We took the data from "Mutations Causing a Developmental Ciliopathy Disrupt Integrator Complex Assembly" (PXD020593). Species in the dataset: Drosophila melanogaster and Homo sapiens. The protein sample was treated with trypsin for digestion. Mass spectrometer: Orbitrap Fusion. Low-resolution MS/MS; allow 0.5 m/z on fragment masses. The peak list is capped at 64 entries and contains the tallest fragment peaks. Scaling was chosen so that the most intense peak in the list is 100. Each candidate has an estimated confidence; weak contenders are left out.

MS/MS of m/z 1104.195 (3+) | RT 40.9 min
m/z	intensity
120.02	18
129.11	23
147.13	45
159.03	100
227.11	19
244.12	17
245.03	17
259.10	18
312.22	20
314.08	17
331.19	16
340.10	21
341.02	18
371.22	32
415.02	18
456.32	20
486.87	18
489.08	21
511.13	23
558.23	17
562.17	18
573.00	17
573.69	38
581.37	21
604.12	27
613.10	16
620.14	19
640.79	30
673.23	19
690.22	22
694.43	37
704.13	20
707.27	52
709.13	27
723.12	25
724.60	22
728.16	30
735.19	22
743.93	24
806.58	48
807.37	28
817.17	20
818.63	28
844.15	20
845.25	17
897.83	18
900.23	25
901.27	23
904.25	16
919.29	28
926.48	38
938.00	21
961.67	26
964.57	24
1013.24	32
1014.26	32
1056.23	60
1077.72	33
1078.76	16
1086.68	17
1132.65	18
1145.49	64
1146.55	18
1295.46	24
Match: SDQLFHN[Deamidated]GLFIDWLSEM[Oxidation]DPEIVSTQLMK [80%]
Observed mass: 3309.563 Da
Marked peaks:
* 147.13 = y1+
* 620.14 = y5+
* 707.27 = y6+
* 806.58 = y7+
* 919.29 = y8+
* 1145.49 = y10+
* 331.19 = b3+
* 728.16 = b6+
* 900.23 = b8+
* 1013.24 = b9+
* 844.15 = b14++
* 690.22 = y6-NH3+
* 120.02 = imm F
* 159.03 = imm W
* 1146.55 = y10+ isotope